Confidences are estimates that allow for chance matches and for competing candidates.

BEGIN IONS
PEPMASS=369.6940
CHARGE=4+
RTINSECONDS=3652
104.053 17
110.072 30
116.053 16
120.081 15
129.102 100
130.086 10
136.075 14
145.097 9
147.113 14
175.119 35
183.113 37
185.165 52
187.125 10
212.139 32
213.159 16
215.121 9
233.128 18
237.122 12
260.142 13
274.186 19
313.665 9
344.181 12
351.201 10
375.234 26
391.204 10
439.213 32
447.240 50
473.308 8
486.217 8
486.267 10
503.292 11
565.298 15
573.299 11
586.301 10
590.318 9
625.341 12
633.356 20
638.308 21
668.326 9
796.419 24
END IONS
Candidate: (+57.02)-VMPNHHLSQTVR 0.25; alternatively VMPNHH(+57.02)LSQTVR 0.05; alternatively VMPNH(+57.02)HLSQTVR 0.05
The fragments leave the site open.
Precursor neutral mass: 1474.747 Da
Ions assigned, assuming the first:
175.119: y1 +R
274.186: y2 +V
375.234: y3 +T
503.292: y4 +Q
590.318: y5 +S
486.267: y4-NH3
573.299: y5-NH3
586.301: y10-NH3++
129.102: a1
260.142: a2
486.217: internal PNHH
104.053: M immonium
110.072: H immonium

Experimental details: The sample: organism: Synechococcus; treatment: cyanophage infection. Proteins were digested with trypsin. Fragmentation by HCD; spectra measured on Q Exactive.